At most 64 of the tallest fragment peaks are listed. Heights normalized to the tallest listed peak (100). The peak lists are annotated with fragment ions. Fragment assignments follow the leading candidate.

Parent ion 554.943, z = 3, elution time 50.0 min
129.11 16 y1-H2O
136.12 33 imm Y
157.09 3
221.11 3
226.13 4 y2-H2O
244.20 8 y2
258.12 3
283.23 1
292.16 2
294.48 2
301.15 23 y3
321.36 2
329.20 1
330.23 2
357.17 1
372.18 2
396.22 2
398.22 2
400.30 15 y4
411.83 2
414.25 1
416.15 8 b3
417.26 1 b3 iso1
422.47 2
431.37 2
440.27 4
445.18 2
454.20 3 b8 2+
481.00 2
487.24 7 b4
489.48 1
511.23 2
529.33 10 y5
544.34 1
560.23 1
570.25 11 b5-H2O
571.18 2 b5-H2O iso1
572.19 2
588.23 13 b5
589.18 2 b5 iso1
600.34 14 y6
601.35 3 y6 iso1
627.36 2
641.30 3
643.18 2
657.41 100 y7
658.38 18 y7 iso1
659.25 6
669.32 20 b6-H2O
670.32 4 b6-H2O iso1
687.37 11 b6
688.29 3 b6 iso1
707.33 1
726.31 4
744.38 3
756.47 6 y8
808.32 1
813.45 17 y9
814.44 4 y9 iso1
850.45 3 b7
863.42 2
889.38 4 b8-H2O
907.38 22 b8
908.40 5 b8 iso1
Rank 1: DYHATVYGVGAEVGPK, firm, 99%
PTMs: none | Calculated monoisotopic mass: 1661.8049 Da | Cleavages seen: 12 of 15 | Order not fixed by the main ion series: D1-H3, P15-K16

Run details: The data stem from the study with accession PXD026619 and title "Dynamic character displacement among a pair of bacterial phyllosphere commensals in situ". The study covers Rhizobium sp. Leaf68 and Sphingomonas sp. Leaf257. Protease: trypsin. Instrument and fragmentation method: Orbitrap Fusion, HCD. MS2 resolution: low (0.5 m/z tolerance).